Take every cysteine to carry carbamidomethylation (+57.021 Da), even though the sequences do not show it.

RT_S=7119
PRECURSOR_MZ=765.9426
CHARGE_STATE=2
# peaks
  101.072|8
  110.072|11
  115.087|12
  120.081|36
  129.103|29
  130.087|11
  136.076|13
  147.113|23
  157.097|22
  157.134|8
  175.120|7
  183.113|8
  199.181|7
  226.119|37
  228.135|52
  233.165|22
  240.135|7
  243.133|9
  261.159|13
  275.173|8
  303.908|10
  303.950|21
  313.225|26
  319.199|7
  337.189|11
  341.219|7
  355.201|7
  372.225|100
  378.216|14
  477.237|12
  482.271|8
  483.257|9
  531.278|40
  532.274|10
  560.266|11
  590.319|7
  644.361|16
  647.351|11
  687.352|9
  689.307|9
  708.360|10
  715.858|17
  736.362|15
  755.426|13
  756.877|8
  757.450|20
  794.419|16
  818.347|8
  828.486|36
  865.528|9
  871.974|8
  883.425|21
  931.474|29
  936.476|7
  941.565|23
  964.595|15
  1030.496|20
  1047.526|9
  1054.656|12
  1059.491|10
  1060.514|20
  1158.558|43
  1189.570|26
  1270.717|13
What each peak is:
  147.113 y1+
  319.199 y3+
  531.278 y5+
  644.361 y6+
  757.450 y7+
  828.486 y8+
  941.565 y9+
  1054.656 y10+
  1270.717 y12+
  261.159 b2+
  477.237 b4+
  590.319 b5+
  129.103 y1-H2O+
  130.087 y1-NH3+
  233.165 a2+
  120.081 imm F
Top hit: IFSELLALLPDTAK
Match confidence: 0.99
Elemental formula: C72H119N15O21; Calculated mass: 1529.8705 Da; Precursor mass error: +0.1 ppm; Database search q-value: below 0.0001; Protein match: E3 ubiquitin-protein ligase ZNF598 (Znf598, Q80YR4); Residues: 814-827; Protein's organism: Mus musculus; Residues the ladder does not order: I1-F2, S3-E4, P10-D11, T12-A13

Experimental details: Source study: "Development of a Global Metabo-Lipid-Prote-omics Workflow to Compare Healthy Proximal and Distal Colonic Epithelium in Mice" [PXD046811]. Biological source: Mus musculus. Sample conditions: genotype: wild type; health: healthy. The peptides result from digestion with trypsin. Measured on Q Exactive HF-X (HCD).